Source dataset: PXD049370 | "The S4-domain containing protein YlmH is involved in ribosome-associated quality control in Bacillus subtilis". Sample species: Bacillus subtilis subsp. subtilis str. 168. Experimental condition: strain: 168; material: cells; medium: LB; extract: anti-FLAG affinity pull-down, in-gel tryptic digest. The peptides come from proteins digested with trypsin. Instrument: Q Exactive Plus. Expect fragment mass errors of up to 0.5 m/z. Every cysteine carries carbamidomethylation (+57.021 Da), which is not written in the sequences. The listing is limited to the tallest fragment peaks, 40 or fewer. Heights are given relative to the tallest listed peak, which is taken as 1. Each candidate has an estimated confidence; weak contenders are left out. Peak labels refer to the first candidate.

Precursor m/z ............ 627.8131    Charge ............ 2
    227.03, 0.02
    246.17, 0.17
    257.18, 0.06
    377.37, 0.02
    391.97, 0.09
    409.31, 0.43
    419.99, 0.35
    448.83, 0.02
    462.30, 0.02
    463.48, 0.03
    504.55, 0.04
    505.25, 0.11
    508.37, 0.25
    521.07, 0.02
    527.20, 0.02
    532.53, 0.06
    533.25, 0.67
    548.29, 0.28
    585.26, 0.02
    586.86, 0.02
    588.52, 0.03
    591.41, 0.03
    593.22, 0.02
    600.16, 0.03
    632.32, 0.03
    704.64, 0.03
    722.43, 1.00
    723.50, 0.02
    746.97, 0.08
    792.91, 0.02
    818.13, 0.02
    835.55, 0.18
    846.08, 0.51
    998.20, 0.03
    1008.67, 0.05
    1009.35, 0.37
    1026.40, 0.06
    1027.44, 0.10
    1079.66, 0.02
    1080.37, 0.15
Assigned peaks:
| m/z | ion |
|---|---|
| 246.17 | y2 |
| 257.18 | b2 |
| 391.97 | a3 |
| 409.31 | y3 |
| 419.99 | b3 |
| 505.25 | a4 |
| 508.37 | y4 |
| 533.25 | b4 |
| 548.29 | y9++ |
| 632.32 | b5 |
| 722.43 | y6 |
| 723.50 | y6 iso1 |
| 835.55 | y7 |
| 1009.35 | b8 |
| 1080.37 | b9 |
Candidate: [Formyl]-MPYIVDVYAR - strong, 90%
Modifications: formylation on the N-terminus
Chemical formula: C58H87N13O16S
Backbone bonds with an ion: 9 of 9
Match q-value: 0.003
From protein: Enolase (eno, P37869)
Organism: Bacillus subtilis
Precursor neutral mass: 1253.612 Da
Residues whose order the peaks leave open: none